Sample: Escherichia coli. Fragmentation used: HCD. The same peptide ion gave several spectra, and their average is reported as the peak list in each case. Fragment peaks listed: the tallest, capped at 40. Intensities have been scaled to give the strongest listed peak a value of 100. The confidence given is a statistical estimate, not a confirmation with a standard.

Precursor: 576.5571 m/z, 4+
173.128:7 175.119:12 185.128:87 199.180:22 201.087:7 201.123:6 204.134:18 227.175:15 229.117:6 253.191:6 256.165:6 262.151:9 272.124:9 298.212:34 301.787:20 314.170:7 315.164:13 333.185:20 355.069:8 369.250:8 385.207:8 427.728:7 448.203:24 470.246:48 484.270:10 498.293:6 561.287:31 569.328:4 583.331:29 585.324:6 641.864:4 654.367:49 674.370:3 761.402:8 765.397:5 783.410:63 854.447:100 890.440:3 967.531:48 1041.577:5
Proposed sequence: LLEINHAHLQLMESLLDEGK
Match confidence: 99%
Formula: C101H167N27O32S
Intensity explained: 27%
Bond coverage: 10 of 19
Source protein: Putative uncharacterized protein YtfA (ytfA, P39309)
Location: 18-37
Taxon: Escherichia coli
Residues the ladder does not order: E3-L9, D17-E18, G19-K20
Fragment assignments: a2 199.180, y2 204.134, b2 227.175, y3-18 315.164, y4 448.203, y5 561.287, b10^2 585.324, b11^2 641.864, y6 674.370, y7 761.402, y14-18^2 783.410, y8 890.440, b9 1041.577